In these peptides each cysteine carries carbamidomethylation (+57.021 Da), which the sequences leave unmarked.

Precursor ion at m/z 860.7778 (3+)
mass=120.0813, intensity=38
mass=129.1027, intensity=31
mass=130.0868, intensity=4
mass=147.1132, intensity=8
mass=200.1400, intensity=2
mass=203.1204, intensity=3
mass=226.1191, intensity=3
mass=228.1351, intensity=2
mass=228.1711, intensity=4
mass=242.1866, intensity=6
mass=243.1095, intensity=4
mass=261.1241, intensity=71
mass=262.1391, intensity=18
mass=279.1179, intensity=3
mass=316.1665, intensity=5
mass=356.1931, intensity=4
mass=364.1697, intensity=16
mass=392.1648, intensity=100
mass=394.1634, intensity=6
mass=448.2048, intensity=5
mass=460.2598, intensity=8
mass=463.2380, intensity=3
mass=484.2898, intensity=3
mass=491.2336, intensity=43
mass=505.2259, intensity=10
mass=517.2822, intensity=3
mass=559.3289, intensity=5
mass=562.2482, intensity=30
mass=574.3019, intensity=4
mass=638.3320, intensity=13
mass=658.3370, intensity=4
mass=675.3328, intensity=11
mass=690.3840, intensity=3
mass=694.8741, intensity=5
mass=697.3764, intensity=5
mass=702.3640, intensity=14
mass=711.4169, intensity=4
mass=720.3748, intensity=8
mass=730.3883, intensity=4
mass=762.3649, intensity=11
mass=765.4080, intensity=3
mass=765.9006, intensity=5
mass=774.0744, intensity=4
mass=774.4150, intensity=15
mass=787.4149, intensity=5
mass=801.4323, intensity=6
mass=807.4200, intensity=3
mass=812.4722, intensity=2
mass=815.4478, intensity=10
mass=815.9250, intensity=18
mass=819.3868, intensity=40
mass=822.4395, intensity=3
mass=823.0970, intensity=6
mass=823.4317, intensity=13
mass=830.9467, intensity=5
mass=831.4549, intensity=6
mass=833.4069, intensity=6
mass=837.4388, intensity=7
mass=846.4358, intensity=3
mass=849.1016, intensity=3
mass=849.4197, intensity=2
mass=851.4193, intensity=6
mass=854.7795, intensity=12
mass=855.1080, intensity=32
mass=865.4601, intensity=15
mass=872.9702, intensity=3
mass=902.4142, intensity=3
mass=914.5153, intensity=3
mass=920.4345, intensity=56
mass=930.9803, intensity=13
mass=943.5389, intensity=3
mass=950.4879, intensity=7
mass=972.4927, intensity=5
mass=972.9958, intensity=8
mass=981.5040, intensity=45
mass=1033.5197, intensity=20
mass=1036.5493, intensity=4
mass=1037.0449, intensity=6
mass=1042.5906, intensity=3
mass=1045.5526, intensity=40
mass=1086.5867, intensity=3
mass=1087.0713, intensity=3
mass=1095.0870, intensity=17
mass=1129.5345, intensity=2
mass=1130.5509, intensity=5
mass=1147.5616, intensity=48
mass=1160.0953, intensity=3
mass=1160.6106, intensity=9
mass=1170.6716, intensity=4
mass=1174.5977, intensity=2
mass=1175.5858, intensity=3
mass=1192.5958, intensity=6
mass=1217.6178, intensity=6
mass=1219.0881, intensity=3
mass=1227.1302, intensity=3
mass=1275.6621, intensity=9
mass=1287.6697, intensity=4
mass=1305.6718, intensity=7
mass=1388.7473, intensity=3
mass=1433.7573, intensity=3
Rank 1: (+42.01)-AFMVKTMVGGQLKNLTGSLGGGEDK [0.99]
Intensity explained: 90%; Protein: Complexin-3 (CPLX3, Q8WVH0); Location: 2-26
Peak identities: F immonium at 120.0813 | y1-H2O at 129.1027 | y1-NH3 at 130.0868 | y1 at 147.1132 | int NL-CO at 200.1400 | int NL at 228.1351 | int VK at 228.1711 | int LK at 242.1866 | int GGQ at 243.1095 | b2 at 261.1241 | y2 at 262.1391 | int FM at 279.1179 | int GGQL at 356.1931 | a3 at 364.1697 | b3 at 392.1648 | y4 at 448.2048 | int MVKT at 460.2598 | a4 at 463.2380 | int QLKN at 484.2898 | b4 at 491.2336 | y5 at 505.2259 | y6 at 562.2482 | y13++ at 638.3320 | y7 at 675.3328 | y14++ at 694.8741 | b6-H2O at 702.3640 | b6 at 720.3748 | y22+++ at 730.3883 | y8 at 762.3649 | b14-H2O++ at 765.4080 | b14-NH3++ at 765.9006 | y23+++ at 774.0744 | b14++ at 774.4150 | y16++ at 787.4149 | y17-NH3++ at 807.4200 | y17++ at 815.9250 | y9 at 819.3868 | b15-NH3++ at 822.4395 | y24+++ at 823.0970 | y24+++ M+1 at 823.4317 | b15++ at 830.9467 | b15++ M+1 at 831.4549 | b7-H2O at 833.4069 | b7 at 851.4193 | p-H2O+++ at 854.7795 | p-NH3+++ at 855.1080 | y18++ at 865.4601 | b16-NH3++ at 872.9702 | y10 at 920.4345 | y19++ at 930.9803 | b8 at 950.4879 | y20-H2O++ at 972.4927 | y20-NH3++ at 972.9958 | y20++ at 981.5040 | y11 at 1033.5197 | y21-H2O++ at 1036.5493 | y21-NH3++ at 1037.0449 | y21++ at 1045.5526 | b22-NH3++ at 1087.0713 | y22++ at 1095.0870 | y12 at 1147.5616 | b23++ at 1160.0953 | y23++ at 1160.6106 | b11 at 1192.5958 | b24++ at 1217.6178 | y13 at 1275.6621 | b12-H2O at 1287.6697 | b12 at 1305.6718 | y14 at 1388.7473 | b13 at 1433.7573

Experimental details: Sample source (organism): Homo sapiens. The digesting enzyme was trypsin. Peptides were fragmented with HCD.